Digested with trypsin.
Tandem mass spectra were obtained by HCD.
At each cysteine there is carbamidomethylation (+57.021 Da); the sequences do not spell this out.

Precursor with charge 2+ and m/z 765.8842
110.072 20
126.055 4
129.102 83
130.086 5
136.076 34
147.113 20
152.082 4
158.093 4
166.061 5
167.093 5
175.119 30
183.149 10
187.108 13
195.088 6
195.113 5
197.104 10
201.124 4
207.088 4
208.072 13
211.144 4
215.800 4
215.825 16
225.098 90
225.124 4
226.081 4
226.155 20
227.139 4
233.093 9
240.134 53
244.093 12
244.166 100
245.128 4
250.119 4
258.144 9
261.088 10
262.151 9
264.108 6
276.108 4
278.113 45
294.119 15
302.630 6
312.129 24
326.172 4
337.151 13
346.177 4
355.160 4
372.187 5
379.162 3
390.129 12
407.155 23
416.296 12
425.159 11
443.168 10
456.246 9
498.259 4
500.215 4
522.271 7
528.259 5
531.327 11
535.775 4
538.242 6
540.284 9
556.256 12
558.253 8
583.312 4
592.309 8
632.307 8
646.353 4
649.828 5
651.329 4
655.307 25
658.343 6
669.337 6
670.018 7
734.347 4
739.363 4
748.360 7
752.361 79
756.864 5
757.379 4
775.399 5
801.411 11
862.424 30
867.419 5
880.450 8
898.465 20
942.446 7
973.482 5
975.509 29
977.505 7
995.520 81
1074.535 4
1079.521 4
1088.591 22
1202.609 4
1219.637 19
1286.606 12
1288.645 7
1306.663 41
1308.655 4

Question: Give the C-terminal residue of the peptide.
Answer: R (arginine).

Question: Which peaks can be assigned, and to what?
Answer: 110.072 Imm-H, 158.093 y1-NH3, 175.119 y1, 197.104 a2, 207.088 b2-H2O, 225.098 b2, 294.119 b3-H2O, 312.129 b3, 326.172 b6-H2O++, 416.296 y3, 425.159 b4-H2O, 443.168 b4, 528.259 a5, 531.327 y4, 538.242 b5-H2O, 556.256 b5, 646.353 y5, 651.329 b6-H2O, 669.337 b6, 756.864 precursor-H2O++, 757.379 precursor-NH3++, 775.399 y6, 862.424 y7, 975.509 y8, 1088.591 y9, 1202.609 y10-NH3, 1219.637 y10, 1288.645 y11-H2O, 1306.663 y11

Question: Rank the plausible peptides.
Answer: SHSMLLSEDDIKR
ID confidence: 99%
Also possible: none found

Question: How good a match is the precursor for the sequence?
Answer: Calculated m/z: 765.8827; error: +2.0 ppm.